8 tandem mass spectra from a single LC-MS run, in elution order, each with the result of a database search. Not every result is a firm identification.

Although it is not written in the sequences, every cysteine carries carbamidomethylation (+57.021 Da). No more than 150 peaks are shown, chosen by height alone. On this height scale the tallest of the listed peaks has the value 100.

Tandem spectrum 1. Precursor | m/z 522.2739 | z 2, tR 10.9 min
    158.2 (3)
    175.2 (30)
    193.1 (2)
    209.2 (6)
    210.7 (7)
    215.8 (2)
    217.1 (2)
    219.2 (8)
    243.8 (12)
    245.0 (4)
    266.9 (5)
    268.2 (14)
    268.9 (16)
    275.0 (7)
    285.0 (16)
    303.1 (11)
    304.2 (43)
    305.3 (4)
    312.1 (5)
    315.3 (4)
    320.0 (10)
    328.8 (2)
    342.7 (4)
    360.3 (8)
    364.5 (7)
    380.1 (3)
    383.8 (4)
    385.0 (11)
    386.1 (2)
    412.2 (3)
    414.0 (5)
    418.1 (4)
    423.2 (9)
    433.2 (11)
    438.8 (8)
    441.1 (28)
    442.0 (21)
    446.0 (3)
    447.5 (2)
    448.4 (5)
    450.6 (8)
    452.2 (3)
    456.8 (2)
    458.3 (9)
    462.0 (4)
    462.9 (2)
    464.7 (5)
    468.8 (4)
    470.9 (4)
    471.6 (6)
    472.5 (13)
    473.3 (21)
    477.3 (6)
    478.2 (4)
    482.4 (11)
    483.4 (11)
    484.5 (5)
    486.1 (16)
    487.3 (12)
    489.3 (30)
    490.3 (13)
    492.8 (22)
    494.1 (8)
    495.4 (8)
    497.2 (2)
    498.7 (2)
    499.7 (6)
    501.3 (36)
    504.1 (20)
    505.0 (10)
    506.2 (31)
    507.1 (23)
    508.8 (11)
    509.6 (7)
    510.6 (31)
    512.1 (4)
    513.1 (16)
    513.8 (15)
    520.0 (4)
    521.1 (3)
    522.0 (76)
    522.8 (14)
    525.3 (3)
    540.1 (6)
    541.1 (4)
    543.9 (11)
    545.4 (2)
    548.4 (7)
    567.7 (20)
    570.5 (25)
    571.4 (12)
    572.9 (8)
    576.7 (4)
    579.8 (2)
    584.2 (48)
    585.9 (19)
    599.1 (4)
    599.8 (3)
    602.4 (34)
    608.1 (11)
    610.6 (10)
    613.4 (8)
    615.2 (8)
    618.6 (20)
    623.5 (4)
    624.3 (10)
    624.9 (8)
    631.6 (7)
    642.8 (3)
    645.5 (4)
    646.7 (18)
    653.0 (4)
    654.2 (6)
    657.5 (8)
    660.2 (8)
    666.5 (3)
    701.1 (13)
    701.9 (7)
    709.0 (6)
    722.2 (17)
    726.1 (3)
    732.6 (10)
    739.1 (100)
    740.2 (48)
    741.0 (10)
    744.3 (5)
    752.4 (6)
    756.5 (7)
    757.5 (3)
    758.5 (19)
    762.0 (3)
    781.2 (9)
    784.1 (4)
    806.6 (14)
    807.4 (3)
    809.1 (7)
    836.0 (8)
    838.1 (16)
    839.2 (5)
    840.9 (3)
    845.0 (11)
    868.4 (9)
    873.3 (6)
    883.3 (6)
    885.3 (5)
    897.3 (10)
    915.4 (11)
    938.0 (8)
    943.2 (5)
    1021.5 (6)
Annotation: none made
Putative IDs: no reliable match

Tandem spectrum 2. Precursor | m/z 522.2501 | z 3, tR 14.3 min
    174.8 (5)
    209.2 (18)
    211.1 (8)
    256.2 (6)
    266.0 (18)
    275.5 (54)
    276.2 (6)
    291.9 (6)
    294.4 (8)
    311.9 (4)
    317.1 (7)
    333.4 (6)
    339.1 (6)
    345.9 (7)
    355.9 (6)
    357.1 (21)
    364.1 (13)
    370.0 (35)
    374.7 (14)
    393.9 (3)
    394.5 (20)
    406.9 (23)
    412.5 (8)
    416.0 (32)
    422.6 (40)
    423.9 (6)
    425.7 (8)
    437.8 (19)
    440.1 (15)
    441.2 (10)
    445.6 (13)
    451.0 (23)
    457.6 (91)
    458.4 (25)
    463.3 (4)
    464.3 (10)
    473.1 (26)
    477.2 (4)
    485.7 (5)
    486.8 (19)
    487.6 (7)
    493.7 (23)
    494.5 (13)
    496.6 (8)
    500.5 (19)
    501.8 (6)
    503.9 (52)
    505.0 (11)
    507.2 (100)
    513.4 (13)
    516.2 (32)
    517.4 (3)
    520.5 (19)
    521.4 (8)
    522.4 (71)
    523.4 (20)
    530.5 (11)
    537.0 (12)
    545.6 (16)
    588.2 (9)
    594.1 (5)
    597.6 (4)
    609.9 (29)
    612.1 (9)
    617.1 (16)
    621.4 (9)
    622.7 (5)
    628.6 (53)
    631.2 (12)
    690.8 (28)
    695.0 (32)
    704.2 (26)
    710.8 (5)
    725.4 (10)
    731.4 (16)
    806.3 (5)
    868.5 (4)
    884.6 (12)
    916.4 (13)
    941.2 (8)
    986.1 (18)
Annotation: none made
Putative IDs: no reliable match

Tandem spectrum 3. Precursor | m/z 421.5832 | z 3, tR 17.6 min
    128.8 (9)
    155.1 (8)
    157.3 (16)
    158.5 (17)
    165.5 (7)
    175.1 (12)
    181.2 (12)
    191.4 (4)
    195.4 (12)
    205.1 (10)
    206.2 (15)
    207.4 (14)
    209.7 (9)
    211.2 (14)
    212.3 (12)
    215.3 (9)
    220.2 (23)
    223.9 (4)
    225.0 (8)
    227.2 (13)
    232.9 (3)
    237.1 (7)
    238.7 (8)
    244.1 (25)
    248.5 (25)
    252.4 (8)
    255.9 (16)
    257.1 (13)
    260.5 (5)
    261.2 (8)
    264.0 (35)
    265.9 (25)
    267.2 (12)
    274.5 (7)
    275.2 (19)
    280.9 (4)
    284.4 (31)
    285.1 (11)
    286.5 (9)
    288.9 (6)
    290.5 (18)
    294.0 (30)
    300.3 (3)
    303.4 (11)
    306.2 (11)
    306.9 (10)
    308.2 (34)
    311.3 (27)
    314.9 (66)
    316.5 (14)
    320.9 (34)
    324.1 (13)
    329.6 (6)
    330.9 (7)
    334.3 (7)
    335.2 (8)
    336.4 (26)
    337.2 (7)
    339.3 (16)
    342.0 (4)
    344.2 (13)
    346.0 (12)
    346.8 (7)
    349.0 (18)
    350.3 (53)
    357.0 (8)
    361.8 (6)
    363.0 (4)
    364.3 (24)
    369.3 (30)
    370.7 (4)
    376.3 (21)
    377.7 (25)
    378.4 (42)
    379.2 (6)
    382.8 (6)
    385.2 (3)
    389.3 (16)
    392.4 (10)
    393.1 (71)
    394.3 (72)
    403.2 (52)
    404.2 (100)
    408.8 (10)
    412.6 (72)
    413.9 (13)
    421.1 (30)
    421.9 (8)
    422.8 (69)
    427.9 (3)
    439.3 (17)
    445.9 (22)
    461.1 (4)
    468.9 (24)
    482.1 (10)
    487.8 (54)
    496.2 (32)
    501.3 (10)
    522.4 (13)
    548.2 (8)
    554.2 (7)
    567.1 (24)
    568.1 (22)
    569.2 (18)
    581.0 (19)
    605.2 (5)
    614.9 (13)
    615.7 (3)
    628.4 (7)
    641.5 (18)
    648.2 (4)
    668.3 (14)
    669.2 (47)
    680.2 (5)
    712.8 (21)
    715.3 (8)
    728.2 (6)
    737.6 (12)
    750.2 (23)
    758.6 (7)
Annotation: none made
Putative IDs: no peptide assigned

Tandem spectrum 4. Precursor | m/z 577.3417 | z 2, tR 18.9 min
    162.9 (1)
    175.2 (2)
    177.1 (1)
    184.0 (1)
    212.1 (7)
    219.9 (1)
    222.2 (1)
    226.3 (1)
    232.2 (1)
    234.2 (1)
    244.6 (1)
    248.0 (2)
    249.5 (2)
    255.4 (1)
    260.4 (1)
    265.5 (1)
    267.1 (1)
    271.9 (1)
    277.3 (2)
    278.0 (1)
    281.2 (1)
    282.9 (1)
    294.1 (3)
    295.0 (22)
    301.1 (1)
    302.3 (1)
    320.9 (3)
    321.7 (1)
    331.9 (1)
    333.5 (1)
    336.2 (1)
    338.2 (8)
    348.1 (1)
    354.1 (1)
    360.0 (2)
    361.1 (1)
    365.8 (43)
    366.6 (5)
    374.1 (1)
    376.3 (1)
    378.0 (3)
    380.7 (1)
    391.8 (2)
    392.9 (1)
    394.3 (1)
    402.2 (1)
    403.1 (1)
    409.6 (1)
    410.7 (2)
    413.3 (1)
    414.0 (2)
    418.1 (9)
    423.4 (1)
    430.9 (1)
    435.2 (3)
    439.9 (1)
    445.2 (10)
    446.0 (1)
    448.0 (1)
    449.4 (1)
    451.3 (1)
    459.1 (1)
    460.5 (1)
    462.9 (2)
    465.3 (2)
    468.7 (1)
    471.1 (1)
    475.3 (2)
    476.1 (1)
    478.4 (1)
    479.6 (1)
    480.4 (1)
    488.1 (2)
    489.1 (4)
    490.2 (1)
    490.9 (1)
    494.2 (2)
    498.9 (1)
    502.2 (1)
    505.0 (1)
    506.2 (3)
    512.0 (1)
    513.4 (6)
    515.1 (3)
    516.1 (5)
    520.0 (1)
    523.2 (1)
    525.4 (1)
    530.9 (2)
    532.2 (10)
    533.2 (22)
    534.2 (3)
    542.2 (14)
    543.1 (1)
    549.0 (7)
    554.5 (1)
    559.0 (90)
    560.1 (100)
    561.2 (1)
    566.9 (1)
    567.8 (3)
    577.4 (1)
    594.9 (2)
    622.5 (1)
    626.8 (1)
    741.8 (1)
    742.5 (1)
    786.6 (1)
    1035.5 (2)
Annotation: none made
Putative IDs: no peptide assigned

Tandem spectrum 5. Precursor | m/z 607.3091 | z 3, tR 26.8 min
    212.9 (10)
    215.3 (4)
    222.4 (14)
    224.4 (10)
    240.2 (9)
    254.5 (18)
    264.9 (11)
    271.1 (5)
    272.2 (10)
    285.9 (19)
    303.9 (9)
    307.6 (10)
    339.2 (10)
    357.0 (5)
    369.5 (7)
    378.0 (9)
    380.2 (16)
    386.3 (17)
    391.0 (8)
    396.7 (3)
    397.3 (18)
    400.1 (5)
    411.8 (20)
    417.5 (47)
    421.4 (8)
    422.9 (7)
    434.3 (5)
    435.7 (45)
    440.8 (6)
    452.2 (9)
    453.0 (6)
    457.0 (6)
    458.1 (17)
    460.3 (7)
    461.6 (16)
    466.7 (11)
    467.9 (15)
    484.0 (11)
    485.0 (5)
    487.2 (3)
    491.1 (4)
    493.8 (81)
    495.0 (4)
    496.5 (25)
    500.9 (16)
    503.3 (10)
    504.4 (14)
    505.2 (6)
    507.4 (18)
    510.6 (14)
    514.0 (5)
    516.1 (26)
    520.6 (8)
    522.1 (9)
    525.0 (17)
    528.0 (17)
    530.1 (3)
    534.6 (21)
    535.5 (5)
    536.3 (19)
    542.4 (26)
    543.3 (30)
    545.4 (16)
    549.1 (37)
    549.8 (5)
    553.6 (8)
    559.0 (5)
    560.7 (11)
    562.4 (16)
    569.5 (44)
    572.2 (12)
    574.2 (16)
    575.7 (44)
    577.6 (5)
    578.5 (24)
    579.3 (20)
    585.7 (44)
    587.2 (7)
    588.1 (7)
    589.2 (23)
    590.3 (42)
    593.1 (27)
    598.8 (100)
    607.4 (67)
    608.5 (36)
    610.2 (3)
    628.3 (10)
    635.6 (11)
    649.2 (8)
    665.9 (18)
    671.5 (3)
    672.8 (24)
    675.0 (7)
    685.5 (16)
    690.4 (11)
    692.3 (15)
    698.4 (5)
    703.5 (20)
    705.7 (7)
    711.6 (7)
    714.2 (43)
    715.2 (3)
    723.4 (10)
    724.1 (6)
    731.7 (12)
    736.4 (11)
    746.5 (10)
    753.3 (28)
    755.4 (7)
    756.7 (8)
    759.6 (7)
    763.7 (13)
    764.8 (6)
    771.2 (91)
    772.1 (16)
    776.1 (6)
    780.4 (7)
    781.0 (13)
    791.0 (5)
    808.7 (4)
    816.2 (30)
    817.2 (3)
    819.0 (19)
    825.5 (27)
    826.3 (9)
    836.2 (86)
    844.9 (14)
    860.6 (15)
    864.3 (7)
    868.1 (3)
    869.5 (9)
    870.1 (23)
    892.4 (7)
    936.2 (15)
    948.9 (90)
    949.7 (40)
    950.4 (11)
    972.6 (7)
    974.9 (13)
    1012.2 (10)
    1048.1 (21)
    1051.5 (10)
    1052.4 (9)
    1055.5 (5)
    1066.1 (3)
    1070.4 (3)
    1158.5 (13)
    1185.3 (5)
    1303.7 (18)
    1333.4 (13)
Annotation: none made
Putative IDs: no peptide assigned

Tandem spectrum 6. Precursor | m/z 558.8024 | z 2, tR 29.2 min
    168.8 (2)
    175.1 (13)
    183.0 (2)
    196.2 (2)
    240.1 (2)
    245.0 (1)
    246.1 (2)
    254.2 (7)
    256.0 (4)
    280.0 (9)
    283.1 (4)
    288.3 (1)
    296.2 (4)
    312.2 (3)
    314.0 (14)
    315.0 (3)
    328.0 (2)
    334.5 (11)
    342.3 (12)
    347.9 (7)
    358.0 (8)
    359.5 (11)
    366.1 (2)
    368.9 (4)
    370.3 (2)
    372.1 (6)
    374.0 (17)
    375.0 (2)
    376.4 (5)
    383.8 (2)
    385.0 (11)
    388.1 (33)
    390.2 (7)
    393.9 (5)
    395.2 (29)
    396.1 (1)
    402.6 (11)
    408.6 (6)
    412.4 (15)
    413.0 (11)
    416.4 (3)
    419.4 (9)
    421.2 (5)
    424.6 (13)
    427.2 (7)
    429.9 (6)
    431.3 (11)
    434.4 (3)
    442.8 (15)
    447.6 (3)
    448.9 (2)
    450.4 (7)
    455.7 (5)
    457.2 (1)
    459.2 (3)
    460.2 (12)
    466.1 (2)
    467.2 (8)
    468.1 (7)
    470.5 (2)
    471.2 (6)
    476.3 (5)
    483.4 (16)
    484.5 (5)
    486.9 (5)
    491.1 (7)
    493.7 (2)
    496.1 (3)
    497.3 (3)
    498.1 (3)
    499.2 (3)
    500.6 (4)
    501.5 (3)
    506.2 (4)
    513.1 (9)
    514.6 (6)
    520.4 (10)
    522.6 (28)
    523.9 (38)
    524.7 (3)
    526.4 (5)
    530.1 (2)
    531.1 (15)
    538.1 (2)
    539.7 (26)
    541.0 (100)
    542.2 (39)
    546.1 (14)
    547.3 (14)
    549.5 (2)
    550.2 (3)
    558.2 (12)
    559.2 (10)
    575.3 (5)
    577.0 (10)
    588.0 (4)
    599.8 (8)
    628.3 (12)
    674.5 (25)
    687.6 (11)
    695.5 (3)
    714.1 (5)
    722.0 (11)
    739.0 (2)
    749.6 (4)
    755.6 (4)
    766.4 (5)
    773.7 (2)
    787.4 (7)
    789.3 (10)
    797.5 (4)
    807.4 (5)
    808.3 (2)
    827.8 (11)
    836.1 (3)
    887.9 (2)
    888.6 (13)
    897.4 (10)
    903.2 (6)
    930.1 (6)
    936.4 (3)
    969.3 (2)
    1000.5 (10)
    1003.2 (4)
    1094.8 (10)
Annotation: y6 (674.5) | y8 (888.6) | y1 (175.1) | y4 (460.2) | y7 (787.4) | y5 (575.3) | b3-18 (312.2)
Putative IDs:
* EVTLVDGLDR (0.90)
Calculated mass: 1115.5823 Da; Intensity explained: 7%; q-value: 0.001; Protein match: NADPH-dependent 2,4-dienoyl-CoA reductase/sulfur reductase-like enzyme (C8U37_10186, A0A2T5IR02); Protein's organism: Trichococcus patagoniensis; Residues whose order the peaks leave open: E1-V2, G7-D9

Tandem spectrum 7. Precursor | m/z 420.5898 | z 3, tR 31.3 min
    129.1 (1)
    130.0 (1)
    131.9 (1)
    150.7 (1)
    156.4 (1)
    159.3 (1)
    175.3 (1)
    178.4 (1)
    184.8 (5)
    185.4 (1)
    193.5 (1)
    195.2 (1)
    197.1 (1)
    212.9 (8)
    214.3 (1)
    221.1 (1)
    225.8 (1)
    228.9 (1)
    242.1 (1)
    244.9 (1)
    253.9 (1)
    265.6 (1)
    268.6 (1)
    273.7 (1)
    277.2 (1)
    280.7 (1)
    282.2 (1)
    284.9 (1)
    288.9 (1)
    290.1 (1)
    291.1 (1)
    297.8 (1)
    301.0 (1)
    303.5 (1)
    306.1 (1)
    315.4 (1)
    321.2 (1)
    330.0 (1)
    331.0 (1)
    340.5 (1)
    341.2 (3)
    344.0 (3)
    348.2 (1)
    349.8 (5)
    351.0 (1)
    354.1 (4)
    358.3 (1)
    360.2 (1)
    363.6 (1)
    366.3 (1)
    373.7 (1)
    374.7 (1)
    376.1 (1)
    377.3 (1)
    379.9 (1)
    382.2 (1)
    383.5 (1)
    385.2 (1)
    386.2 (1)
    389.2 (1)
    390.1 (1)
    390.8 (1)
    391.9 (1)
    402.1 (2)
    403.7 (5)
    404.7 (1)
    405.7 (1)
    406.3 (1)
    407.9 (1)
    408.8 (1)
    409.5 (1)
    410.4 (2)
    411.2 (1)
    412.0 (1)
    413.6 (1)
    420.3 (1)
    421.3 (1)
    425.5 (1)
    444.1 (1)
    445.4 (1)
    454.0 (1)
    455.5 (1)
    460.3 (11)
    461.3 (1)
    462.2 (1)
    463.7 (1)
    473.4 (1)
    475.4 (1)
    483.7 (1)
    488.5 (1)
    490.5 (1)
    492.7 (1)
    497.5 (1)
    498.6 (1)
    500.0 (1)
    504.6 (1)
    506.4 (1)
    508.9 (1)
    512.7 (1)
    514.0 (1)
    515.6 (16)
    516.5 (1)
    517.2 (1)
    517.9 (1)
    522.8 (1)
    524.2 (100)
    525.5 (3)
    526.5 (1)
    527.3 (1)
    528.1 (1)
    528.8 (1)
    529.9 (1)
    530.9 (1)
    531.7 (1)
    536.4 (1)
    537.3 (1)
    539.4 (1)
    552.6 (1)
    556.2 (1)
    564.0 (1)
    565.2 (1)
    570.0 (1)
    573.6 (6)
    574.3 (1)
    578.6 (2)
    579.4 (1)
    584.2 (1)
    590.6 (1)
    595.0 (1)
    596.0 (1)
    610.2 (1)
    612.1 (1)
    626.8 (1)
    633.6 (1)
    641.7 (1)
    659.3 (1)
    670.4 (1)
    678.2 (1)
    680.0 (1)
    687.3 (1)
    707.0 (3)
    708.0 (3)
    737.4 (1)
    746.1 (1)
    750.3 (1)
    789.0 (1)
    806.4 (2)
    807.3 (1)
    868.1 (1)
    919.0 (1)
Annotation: y8(2+) (524.2) | y8-18(2+) or y8-17(2+) (515.6) | y7(2+) (460.3) | b2 (212.9) | y9(2+) (573.6) | y8(3+) (349.8) | y6(2+) (403.7) | b3 (341.2)
Putative IDs:
* LVQIFENIKR (0.90)
Calculated mass: 1258.7398 Da; Intensity explained: 65%; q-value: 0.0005; Protein match: Cell division protein FtsA (ftsA, A0A2T5IR26); Protein's organism: Trichococcus patagoniensis; Residues whose order the peaks leave open: F5-R10

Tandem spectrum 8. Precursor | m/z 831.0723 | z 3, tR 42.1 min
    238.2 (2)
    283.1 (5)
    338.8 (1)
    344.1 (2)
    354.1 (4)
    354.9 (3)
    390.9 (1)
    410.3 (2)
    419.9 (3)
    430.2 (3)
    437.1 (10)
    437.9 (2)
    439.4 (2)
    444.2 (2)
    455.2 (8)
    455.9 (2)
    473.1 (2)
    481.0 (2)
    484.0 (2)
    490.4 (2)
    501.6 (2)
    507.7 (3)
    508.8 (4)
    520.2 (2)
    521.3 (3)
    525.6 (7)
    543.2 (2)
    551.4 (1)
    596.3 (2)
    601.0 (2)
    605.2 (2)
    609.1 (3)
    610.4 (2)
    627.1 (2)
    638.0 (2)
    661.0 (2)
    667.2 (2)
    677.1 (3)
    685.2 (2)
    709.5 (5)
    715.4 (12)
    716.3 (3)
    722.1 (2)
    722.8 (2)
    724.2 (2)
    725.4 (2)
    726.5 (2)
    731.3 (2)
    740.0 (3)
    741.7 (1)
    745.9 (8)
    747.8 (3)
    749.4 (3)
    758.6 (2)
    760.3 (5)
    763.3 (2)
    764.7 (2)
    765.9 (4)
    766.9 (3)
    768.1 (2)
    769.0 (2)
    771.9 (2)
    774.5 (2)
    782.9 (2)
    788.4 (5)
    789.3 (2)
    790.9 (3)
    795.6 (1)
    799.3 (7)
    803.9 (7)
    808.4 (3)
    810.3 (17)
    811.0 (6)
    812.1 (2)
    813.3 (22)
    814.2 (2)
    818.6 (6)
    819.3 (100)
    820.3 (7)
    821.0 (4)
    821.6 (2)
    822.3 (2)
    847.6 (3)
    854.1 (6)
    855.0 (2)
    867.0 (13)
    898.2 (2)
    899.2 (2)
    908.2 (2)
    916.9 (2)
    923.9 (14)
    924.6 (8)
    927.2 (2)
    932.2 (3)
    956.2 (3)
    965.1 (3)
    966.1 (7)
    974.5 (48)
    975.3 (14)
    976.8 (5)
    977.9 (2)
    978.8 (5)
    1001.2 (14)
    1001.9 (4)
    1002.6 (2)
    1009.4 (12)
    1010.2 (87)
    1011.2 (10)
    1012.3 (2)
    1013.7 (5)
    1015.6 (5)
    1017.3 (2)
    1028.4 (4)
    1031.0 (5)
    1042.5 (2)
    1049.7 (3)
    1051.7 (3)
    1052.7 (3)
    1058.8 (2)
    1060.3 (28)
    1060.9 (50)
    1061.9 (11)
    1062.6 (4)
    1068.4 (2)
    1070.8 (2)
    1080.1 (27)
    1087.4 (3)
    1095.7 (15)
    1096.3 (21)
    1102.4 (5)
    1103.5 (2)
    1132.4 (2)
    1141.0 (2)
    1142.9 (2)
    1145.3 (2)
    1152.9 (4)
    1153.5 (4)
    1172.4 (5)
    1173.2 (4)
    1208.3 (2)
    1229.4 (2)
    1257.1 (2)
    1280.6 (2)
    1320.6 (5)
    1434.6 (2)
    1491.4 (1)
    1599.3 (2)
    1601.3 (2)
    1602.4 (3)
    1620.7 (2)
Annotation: none made
Putative IDs: no reliable match

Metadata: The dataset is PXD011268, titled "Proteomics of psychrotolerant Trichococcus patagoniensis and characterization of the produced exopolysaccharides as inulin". The sample was taken from Trichococcus patagoniensis. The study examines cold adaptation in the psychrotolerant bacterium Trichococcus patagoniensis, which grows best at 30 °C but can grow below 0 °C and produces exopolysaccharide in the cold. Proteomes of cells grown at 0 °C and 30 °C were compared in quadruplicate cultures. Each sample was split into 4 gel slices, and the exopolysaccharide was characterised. The sample: strain: DSM 18806T; material: cells; treatment: growth at 0 °C; extract: French press lysate, in-gel tryptic digest; fraction: gel slice c. Protease used: trypsin. MS/MS on LTQ Orbitrap, fragmentation by CID. Low-resolution MS/MS; allow 0.5 m/z on fragment masses.